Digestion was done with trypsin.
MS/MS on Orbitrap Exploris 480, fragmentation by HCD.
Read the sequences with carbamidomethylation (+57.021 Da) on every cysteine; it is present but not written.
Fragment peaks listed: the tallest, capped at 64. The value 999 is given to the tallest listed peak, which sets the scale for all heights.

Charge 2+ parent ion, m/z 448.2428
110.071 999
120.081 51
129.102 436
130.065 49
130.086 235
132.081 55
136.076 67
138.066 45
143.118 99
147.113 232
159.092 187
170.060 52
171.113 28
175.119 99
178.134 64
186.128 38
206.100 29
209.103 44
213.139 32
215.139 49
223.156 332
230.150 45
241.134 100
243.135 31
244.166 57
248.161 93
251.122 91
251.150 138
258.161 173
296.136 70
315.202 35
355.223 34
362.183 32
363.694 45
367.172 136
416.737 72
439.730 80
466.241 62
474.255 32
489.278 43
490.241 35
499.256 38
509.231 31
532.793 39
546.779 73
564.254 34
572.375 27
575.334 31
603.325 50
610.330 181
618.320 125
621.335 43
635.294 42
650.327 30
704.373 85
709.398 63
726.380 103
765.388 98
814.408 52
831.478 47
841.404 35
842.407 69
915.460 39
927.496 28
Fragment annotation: {"y1 +K": 147.113, "y2 +P": 244.166, "y3 +A": 315.202, "y6 +SAH": 610.330, "y7 +V": 709.398, "y1-H2O": 129.102, "y1-NH3": 130.086, "a2": 258.161, "parent-NH3²⁺": 439.730, "int. SAH": 296.136, "int. SAHA": 367.172, "imm H": 110.071, "imm W": 159.092}
Candidate: WVSAHAPK
Est. probability: 99%
Mods: none
Theoretical neutral mass: 894.4712 Da
Matched intensity: 48%
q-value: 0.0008